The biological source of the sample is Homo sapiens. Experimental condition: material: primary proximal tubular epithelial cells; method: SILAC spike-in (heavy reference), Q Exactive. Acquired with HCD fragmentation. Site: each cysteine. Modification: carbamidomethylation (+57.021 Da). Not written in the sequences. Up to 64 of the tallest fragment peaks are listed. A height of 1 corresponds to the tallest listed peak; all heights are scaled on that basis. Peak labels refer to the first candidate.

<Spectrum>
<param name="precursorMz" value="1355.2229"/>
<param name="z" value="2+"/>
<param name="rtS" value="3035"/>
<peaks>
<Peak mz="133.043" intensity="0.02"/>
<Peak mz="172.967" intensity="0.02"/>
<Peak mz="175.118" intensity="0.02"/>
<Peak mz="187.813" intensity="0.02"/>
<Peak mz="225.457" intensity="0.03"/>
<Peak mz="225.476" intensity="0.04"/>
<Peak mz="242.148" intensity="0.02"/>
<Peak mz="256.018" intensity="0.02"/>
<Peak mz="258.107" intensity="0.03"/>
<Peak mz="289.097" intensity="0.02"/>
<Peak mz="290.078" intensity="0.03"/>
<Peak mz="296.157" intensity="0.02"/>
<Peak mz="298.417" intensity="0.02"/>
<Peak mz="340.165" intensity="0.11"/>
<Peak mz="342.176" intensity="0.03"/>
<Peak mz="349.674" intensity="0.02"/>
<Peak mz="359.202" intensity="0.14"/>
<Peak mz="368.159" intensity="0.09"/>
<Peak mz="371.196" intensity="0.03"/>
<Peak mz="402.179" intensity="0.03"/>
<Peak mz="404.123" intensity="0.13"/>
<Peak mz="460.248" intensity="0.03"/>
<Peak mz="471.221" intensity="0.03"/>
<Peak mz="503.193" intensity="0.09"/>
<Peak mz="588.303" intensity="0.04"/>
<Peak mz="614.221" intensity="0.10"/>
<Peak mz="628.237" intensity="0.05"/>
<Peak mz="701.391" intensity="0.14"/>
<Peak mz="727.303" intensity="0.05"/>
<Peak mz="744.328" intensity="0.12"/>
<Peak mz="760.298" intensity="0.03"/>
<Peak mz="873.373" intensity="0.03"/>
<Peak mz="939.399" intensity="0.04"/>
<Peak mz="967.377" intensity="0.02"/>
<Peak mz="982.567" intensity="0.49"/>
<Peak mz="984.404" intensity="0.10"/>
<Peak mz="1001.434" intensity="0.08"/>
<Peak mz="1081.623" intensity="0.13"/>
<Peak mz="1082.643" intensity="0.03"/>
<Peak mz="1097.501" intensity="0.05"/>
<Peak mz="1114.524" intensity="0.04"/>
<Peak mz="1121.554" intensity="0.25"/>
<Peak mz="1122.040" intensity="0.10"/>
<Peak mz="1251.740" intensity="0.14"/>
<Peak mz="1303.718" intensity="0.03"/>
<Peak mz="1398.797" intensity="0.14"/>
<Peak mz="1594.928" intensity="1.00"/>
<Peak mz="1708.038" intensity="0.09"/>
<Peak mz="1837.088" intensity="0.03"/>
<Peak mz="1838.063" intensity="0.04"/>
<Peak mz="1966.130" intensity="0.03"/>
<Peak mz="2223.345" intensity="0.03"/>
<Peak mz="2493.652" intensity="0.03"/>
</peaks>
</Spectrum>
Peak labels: immonium C(cam) (133.043), y1+ (175.118), b2+ (242.148), internal-QE (258.107), internal-QC (289.097), internal-CE (290.078), y3-NH3+ (342.176), y3+ (359.202), b3+ (402.179), internal-CEN (404.123), y4+ (460.248), internal-ENVQ (471.221), internal-CENV (503.193), y5+ (588.303), b5-NH3+ (628.237), y6+ (701.391), b6-NH3+ (727.303), b6+ (744.328), y9+ (982.567), b8-NH3+ (984.404), b8+ (1001.434), y10+ (1081.623), b9-NH3+ (1097.501), b9+ (1114.524), y12+ (1251.740), y13+ (1398.797), y15+ (1594.928), y16+ (1708.038)
Sequence: LQCENVQEIPVFGIVPAIIQTPSR picked at isotope +1
Probability: 85%
Modifications: only the fixed ones; Calculated monoisotopic mass: 2707.4367 Da; Share of listed intensity explained: 73%; Source protein: Disintegrin and metalloproteinase domain-containing protein 9 (ADAM9, Q13443); Position in protein: 573-596; Protein's organism: Homo sapiens; Residues whose order the peaks leave open: L1-Q2, E4-V6, Q7-E8, P10-V11, G13-I14, P16-I18, P22-S23